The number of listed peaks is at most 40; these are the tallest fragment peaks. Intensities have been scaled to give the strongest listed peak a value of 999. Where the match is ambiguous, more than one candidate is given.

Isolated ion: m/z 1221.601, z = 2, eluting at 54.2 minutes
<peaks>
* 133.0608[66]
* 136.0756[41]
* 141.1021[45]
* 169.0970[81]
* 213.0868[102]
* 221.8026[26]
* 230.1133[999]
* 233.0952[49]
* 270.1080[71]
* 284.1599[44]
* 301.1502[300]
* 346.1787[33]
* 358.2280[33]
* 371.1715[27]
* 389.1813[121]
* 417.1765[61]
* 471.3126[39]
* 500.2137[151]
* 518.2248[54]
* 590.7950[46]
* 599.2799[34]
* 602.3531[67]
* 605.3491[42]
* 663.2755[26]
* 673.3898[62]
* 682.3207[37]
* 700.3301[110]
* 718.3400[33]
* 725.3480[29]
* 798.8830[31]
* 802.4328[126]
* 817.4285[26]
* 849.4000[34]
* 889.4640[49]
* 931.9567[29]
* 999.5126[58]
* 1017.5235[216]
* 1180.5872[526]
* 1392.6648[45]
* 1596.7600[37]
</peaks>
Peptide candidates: {"(tmt)-QLMAESQYPDGFTVTMIAPN": "high"}
Modified residues: a TMT 6/10/11-plex tag on the N-terminus
Molecular formula: C105[13C]4H169N24[15N]O34S2
Monoisotopic mass: 2441.1810 Da
Explained intensity: 82%
Backbone bonds with an ion: 13 of 19
Protein match: ABC transporter substrate-binding protein (DQK91_19555, A0A6P1ZEQ2)
Precursor neutral mass: 2441.187 Da
Identified fragments: 230.1133 y2; 1180.5872 b8; 301.1502 y3; 1017.5235 b7; 802.4328 b5; 389.1813 internal QYP; 213.0868 y2-NH3; 169.0970 internal AP; 270.1080 internal PDG; 602.3531 b3; 133.0608 y1; 673.3898 b4; 417.1765 internal PDGF; 999.5126 b7-H2O; 518.2248 internal PDGFT; 233.0952 internal TM; 889.4640 b6; 141.1021 internal AP-CO; 1392.6648 b10; 136.0756 immonium Y; 471.3126 b2; 1596.7600 b12; 358.2280 b1; 346.1787 internal TMI

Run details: The biological material was derived from Oceanidesulfovibrio marinus. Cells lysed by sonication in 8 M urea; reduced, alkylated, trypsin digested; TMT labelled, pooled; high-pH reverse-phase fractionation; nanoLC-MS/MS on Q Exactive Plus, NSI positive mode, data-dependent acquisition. The sample: run type: fraction series; strain: CS1; material: cells. The enzyme used for digestion was trypsin. Tandem mass spectra were obtained on Q Exactive Plus by means of HCD fragmentation.